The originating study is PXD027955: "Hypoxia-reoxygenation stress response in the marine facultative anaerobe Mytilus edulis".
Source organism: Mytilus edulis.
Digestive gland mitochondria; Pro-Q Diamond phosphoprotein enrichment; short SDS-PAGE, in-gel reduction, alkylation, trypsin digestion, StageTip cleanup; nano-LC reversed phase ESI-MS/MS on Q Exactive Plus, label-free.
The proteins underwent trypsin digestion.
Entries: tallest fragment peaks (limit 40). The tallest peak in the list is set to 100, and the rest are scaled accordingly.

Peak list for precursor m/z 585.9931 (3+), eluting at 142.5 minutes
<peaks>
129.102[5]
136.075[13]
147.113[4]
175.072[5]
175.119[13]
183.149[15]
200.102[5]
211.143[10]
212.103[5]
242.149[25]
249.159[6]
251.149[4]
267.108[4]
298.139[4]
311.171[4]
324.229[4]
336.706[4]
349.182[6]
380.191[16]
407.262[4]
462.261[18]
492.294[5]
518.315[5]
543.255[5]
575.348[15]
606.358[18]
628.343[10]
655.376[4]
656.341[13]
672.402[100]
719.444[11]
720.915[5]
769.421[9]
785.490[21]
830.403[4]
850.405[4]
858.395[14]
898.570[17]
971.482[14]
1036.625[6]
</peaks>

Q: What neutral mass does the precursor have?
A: The calculation (m/z − 1.00728) × 3 returns 1754.957 Da.

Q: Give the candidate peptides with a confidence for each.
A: DSIYLEHLIPLLSSR - very strong, 99%

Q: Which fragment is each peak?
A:
672.40 y6
785.49 y7
462.26 y4
898.57 y8
380.19 internal-LEH
183.15 internal-IP-CO
575.35 y5
858.40 b7
971.48 b8
136.08 imm. Y
175.12 y1
211.14 internal-IP
349.18 y3
518.32 y9++
720.92 y12++
543.26 internal-YLEH
175.07 a2
251.15 internal-HL
267.11 internal-EH
324.23 internal-LIP
298.14 b3-H2O
830.40 a7
655.38 y6-NH3
336.71 y6++

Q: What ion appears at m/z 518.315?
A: m/z 518.315 is identified as y9++, representing the last 9 residues (HLIPLLSSR), charge 2+.

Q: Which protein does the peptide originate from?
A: ADP-ribosyl cyclase/cyclic ADP-ribose hydrolase (MEDL_1258, A0A8S3PPX2), residues 506 to 520.

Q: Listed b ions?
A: b7 and b8.